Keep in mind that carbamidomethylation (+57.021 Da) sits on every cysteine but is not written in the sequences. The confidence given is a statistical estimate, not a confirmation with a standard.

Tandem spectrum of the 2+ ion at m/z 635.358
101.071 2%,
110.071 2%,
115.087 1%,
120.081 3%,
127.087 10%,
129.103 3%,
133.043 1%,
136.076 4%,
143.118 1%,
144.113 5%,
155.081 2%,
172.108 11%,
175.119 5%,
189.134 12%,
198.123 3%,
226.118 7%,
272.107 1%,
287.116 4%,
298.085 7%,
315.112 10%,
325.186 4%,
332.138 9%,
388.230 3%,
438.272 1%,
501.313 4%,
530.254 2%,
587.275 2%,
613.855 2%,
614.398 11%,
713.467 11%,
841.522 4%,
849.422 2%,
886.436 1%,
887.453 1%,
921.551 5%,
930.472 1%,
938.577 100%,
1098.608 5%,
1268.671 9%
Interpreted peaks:
175.119	y1
388.230	y3
501.313	y4
614.398	y5
713.467	y6
841.522	y7
938.577	y8
1098.608	y9
332.138	b2
921.551	y8-NH3
315.112	b2-NH3
144.113	a1
198.123	internal PQ-CO
226.118	internal PQ
325.186	internal PQV
438.272	internal PQVL
101.071	Imm-Q
133.043	Imm-C(cam)
Best hit: K[Carbamyl]CPQVLINVR
Certainty: uncertain, 50%
Next best: [Carbamyl]-KCPQVLINVR, uncertain, 40%
Protein: Phosphoglucosamine mutase (glmM, Q9HV50)
Species: Pseudomonas aeruginosa
Neutral mass: 1268.701 Da

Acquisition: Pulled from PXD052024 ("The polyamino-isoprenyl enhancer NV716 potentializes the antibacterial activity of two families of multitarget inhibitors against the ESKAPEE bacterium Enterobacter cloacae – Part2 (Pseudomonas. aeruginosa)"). The origin of the sample is Pseudomonas aeruginosa BWHPSA046. Target proteins of the cyclophostin/cyclipostin analog inhibitor probe CyC32yne were captured from a total lysate of Pseudomonas aeruginosa PAO1 by click-chemistry activity-based protein profiling. Probe-treated lysate was compared with a DMSO control lysate by label-free proteomics. Experimental condition: strain: PAO1; material: total cell lysate; extract: streptavidin enrichment of desthiobiotin-clicked proteins. Proteins were proteolysed with trypsin. The instrument used was Q Exactive Plus. Charge deconvolution was applied to those fragments whose charge was readable.